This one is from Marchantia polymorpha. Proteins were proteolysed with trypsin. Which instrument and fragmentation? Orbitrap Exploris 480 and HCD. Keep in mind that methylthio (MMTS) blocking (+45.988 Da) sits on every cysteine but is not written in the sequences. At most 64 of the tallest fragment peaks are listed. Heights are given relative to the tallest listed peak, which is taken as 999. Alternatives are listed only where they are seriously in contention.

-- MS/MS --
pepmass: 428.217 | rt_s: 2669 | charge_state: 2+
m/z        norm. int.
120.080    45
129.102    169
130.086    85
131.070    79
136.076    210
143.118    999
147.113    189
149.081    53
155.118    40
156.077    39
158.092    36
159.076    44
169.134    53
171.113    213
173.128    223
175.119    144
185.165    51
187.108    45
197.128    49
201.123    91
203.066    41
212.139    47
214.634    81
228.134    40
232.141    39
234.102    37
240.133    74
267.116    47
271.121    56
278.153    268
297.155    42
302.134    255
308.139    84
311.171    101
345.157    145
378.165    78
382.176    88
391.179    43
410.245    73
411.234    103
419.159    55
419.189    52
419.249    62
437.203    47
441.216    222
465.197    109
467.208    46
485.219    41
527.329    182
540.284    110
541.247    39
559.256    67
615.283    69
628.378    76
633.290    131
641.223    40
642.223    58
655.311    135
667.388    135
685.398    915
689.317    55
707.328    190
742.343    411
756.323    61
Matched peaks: 147.113 y1; 278.153 y2; 441.216 y3; 540.284 y4; 655.311 y5; 742.343 y6; 201.123 b2; 129.102 y1-H2O; 130.086 y1-NH3; 173.128 a2; 302.134 internal SDV; 378.165 internal DVY; 465.197 internal SDVY; 136.076 immonium Y
Rank 1: LSDVYMK
How sure: secure, 99%
Modified residues: none
Formula: C38H62N8O12S
Bond coverage: 6 of 6
Protein match: Ribulose bisphosphate carboxylase/oxygenase activase AAA helical domain-containing protein (AXG93_2752s1910, A0A176VVL5)
Protein positions: 478-484
Neutral mass: 854.419 Da
Stretches of unproven order: none